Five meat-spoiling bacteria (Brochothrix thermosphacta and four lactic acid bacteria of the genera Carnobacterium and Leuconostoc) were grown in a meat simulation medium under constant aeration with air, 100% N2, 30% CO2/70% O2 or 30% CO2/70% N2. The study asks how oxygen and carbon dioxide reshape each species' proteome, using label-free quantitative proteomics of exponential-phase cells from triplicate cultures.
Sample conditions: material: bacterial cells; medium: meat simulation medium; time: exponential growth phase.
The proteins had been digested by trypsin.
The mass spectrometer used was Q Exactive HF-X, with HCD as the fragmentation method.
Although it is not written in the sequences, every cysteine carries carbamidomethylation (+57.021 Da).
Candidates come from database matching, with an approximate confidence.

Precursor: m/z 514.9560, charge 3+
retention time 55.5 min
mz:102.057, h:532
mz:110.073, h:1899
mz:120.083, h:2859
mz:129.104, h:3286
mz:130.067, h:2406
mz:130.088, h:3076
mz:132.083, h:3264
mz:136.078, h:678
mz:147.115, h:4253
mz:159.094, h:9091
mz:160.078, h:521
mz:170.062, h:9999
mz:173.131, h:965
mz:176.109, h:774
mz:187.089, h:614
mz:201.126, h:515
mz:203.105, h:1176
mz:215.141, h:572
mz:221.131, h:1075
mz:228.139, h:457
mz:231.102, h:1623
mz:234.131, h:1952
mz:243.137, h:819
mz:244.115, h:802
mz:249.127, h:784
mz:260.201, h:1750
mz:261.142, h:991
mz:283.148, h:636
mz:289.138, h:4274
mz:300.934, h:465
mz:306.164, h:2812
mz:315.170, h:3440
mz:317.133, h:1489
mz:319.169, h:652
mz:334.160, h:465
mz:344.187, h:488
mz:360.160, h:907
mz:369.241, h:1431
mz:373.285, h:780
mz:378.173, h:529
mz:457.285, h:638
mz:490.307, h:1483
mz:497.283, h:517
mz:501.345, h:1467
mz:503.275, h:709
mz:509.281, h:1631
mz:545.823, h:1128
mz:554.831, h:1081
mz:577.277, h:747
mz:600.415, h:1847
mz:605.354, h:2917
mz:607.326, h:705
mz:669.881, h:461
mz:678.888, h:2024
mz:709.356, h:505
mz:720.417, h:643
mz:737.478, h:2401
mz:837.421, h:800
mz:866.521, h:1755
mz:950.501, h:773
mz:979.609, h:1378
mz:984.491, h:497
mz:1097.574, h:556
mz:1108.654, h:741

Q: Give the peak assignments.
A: 147.115 (y(1)), 260.201 (y(2)), 373.285 (y(3)), 501.345 (y(4)), 600.415 (y(5)), 737.478 (y(6)), 369.241 (y(6)²⁺), 866.521 (y(7)), 979.609 (y(8)), 490.307 (y(8)²⁺), 1108.654 (y(9)), 554.831 (y(9)²⁺), 605.354 (y(10)²⁺), 678.888 (y(11)²⁺), 334.160 (b(2)), 129.104 (y(1)-H2O), 130.088 (y(1)-NH3), 545.823 (y(9)-H2O²⁺), 669.881 (y(11)-H2O²⁺), 577.277 (b(9)-NH3²⁺), 306.164 (a(2)), 509.281 (parent-NH3³⁺), 203.105 (TE-CO internal), 215.141 (EL-CO internal), 221.131 (FT-CO internal), 228.139 (VQ internal), 231.102 (TE internal), 243.137 (EL internal), 249.127 (FT internal), 344.187 (TEL internal), 360.160 (FTE-H2O internal), 378.173 (FTE internal), 102.057 (E immonium), 110.073 (H immonium), 120.083 (F immonium), 159.094 (W immonium)

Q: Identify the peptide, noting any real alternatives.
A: WFTELEHVQLLK (prob. 0.99)

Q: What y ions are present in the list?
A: y1, y2, y3, y4, y5, y6, y7, y8, y9, y10 and y11.

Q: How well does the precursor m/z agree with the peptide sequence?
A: Expected m/z 514.9487; deviation +14.2 ppm.

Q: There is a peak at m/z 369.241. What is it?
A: m/z 369.241 is labelled y(6)²⁺, which refers to the last 6 residues (HVQLLK), charge 2+.

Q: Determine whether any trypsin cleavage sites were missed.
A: No site was missed.